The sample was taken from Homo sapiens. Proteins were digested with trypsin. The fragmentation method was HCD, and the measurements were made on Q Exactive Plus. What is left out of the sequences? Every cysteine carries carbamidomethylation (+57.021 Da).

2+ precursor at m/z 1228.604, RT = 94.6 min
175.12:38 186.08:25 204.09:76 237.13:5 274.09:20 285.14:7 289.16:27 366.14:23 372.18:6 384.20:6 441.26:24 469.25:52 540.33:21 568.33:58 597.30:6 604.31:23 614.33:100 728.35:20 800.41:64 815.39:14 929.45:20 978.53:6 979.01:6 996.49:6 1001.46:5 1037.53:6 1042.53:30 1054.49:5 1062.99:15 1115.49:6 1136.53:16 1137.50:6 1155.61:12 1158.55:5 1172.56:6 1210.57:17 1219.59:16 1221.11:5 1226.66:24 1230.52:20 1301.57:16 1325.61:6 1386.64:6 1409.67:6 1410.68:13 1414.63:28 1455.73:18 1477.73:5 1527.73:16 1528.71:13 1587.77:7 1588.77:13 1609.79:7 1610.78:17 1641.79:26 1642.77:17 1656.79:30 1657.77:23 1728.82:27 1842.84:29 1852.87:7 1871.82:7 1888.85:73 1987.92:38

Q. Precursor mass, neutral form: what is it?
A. 2455.193 Da, where the mass equals 2 times (m/z − 1.00728).

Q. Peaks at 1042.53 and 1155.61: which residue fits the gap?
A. The gap is 113.08, which matches leucine or isoleucine (L/I), residue mass 113.08.

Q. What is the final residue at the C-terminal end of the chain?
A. R, that is, arginine.

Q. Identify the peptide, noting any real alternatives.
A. LAFHVCSGENDAILEWPVENR
Probability correct: 0.90

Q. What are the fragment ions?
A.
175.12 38 y1
186.08 25 ?
204.09 76 ?
237.13 5 internal-HV
274.09 20 ?
285.14 7 internal-FH
289.16 27 y2
366.14 23 ?
372.18 6 ?
384.20 6 internal-FHV
441.26 24 a4
469.25 52 b4
540.33 21 a5
568.33 58 b5
597.30 6 y5-NH3
604.31 23 ?
614.33 100 y5
728.35 20 b6
800.41 64 y6
815.39 14 b7
929.45 20 y7
978.53 6 ?
979.01 6 ?
996.49 6 ?
1001.46 5 b9
1037.53 6 ?
1042.53 30 y8
1054.49 5 y18-NH3 2+
1062.99 15 y18 2+
1115.49 6 b10
1136.53 16 y19 2+
1137.50 6 ?
1155.61 12 y9
1158.55 5 ?
1172.56 6 ?
1210.57 17 ?
1219.59 16 precursor-H2O 2+
1221.11 5 ?
1226.66 24 y10
1230.52 20 b11
1301.57 16 b12
1325.61 6 ?
1386.64 6 a13
1409.67 6 ?
1410.68 13 ?
1414.63 28 b13
1455.73 18 y12
1477.73 5 ?
1527.73 16 b14
1528.71 13 ?
1587.77 7 ?
1588.77 13 ?
1609.79 7 ?
1610.78 17 ?
1641.79 26 y14
1642.77 17 ?
1656.79 30 b15
1657.77 23 ?
1728.82 27 y15
1842.84 29 b16
1852.87 7 ?
1871.82 7 y16-NH3
1888.85 73 y16
1987.92 38 y17